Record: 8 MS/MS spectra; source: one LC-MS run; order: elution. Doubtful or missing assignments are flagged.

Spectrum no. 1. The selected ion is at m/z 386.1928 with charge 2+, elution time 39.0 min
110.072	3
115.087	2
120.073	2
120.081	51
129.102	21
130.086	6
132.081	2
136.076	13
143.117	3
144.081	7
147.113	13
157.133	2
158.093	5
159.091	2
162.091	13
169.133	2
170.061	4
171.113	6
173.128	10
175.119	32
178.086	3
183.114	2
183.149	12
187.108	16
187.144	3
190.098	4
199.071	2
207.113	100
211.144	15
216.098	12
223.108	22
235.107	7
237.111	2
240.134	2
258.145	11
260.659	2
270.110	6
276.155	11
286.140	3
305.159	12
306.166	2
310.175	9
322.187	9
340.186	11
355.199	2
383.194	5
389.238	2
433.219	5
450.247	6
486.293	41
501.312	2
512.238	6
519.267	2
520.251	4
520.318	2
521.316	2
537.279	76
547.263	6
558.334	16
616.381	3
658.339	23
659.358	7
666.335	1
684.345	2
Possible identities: unassigned
Observed mass: 770.371 Da
Part of the spectrum fits: IGDPLEK (2+, m/z 386.22): y1+ (147.113); b2+ (171.113); y2+ (276.155); b3+ (286.140); b4+ (383.194); y3+ (389.238); y4+ (486.293); y6+ (658.339)

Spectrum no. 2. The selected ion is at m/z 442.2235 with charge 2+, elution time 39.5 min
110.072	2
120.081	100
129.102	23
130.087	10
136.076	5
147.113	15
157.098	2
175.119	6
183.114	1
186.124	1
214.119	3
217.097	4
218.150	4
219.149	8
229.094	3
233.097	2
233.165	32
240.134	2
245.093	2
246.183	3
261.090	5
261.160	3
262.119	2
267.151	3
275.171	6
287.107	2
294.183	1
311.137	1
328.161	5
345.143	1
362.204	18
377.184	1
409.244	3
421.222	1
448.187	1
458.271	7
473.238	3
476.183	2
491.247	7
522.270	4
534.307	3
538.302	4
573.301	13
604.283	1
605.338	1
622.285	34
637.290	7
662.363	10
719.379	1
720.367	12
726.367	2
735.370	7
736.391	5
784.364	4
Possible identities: no reliable match
Observed mass: 882.432 Da

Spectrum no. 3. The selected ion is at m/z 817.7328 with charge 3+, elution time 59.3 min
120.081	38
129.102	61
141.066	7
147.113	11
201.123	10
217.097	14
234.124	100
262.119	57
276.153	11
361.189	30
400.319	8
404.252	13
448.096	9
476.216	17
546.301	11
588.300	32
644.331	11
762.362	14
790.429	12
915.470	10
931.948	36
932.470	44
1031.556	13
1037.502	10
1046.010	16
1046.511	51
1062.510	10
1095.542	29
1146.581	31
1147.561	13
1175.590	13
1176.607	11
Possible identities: no confident match
Observed mass: 2450.177 Da

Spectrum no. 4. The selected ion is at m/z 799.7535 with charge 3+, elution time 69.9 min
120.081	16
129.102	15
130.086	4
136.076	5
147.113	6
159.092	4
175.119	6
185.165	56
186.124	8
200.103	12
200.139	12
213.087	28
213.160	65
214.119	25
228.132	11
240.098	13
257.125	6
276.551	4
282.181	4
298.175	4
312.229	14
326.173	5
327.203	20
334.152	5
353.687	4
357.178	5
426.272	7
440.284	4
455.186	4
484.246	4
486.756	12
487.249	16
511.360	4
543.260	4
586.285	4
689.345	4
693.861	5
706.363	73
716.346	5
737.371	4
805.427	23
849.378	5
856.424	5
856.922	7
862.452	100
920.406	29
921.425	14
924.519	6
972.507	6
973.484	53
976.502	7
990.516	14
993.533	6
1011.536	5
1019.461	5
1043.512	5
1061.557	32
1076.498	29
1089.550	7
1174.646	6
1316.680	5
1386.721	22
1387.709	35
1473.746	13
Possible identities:
- NVPYDWINKQKSNQHWLVK - 45%
Observed mass: 2396.239 Da
Peaks accounted for:
120.081	16	none
129.102	15	y1-H2O+
130.086	4	y1-NH3+
136.076	5	Y immonium
147.113	6	y1+
159.092	4	W immonium
175.119	6	none
185.165	56	none
186.124	8	a2+
200.103	12	none
200.139	12	none
213.087	28	none
213.160	65	none
214.119	25	b2+
228.132	11	none
240.098	13	none
257.125	6	none
276.551	4	none
282.181	4	none
298.175	4	none
312.229	14	none
326.173	5	none
327.203	20	none
334.152	5	none
353.687	4	none
357.178	5	none
426.272	7	none
440.284	4	none
455.186	4	none
484.246	4	none
486.756	12	none
487.249	16	none
511.360	4	none
543.260	4	none
586.285	4	none
689.345	4	none
693.861	5	b11++
706.363	73	none
716.346	5	none
737.371	4	b12++
805.427	23	none
849.378	5	none
856.424	5	none
856.922	7	none
862.452	100	none
920.406	29	none
921.425	14	none
924.519	6	none
972.507	6	none
973.484	53	none
976.502	7	none
990.516	14	none
993.533	6	y8-H2O+
1011.536	5	y8+
1019.461	5	none
1043.512	5	none
1061.557	32	none
1076.498	29	none
1089.550	7	none
1174.646	6	none
1316.680	5	none
1386.721	22	b11+
1387.709	35	none
1473.746	13	b12+

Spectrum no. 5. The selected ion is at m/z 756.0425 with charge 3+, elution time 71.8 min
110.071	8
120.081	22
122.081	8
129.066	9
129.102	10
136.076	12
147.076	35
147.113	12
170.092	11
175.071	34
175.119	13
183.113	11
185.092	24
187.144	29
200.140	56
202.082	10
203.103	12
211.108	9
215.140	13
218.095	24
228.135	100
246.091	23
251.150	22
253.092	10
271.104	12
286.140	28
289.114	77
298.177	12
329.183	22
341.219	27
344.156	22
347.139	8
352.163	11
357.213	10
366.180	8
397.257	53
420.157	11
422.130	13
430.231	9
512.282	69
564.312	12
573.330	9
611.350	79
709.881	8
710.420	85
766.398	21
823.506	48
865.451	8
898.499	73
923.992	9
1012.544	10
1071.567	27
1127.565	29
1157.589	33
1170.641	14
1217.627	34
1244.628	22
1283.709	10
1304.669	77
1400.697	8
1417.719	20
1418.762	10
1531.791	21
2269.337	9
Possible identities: no confident match
Observed mass: 2265.106 Da

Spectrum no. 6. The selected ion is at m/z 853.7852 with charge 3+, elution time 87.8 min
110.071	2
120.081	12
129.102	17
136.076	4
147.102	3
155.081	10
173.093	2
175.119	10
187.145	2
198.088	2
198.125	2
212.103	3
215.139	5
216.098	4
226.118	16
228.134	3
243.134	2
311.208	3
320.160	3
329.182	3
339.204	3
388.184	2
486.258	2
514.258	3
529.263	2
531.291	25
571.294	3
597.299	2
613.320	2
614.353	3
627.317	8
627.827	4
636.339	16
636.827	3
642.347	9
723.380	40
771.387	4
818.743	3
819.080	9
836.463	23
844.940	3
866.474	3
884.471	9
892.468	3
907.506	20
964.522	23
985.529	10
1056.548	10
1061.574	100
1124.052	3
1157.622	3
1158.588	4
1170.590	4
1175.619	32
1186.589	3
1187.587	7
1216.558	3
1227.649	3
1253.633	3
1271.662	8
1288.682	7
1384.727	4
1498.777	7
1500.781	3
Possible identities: no confident match
Observed mass: 2558.334 Da

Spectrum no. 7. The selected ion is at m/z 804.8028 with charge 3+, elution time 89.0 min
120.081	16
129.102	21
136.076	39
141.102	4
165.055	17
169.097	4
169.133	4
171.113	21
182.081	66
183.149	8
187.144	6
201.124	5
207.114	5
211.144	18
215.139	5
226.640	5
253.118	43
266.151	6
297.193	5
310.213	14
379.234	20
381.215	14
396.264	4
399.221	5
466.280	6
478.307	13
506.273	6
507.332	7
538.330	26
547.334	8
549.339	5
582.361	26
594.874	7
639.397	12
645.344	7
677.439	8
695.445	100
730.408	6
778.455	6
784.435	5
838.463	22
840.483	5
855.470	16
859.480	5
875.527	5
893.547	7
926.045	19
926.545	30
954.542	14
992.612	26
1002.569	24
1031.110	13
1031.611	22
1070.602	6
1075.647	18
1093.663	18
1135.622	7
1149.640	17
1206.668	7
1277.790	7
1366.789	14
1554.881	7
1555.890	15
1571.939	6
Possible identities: unidentified
Observed mass: 2411.387 Da

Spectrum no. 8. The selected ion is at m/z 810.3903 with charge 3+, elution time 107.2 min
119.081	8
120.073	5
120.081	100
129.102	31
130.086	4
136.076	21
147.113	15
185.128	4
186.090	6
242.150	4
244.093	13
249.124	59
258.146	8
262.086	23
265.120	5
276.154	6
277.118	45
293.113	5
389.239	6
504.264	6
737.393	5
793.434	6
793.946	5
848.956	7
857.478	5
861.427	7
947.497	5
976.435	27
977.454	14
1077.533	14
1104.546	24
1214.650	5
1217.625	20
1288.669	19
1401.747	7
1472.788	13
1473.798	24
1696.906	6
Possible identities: unknown
Observed mass: 2428.149 Da

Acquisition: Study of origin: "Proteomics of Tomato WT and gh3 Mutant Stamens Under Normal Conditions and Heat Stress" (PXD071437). Taxon: Solanum lycopersicum. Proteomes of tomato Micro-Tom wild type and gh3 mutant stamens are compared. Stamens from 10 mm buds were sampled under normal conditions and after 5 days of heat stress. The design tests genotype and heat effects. Recorded for this sample: strain: Micro-Tom; material: stamens from 10 mm floral buds. The protease used was trypsin. Measured on Q Exactive.